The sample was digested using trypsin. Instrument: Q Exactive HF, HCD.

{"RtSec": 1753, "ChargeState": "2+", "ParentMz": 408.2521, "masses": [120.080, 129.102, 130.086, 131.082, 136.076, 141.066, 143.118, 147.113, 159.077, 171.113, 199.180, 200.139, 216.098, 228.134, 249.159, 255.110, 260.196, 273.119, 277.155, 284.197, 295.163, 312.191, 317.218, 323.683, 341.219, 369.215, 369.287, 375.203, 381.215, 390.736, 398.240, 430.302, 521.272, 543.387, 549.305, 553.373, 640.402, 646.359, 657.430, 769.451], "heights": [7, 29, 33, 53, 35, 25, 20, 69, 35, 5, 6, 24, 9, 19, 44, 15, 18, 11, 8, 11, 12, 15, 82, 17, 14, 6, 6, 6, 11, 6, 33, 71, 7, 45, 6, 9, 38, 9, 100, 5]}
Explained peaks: y6 657.430, y3 317.218, y4 430.302, y1 147.113, a2 131.082, y5 543.387, y6-NH3 640.402, b2 159.077, y1-NH3 130.086, int NLLG 398.240, y1-H2O 129.102, b2-H2O 141.066, int NL-CO 200.139, int LG-CO 143.118, int NL 228.134, y2 260.196, b3-H2O 255.110, int NLL 341.219, int LLG 284.197, b3 273.119, int TN 216.098, int LG 171.113
Best match: GTNLLGIK
Certainty: 0.99
Other possibilities: none
Elemental formula: C36H66N10O11
Error: -2.0 ppm
Explained intensity: 78%
Precursor neutral mass: 814.490 Da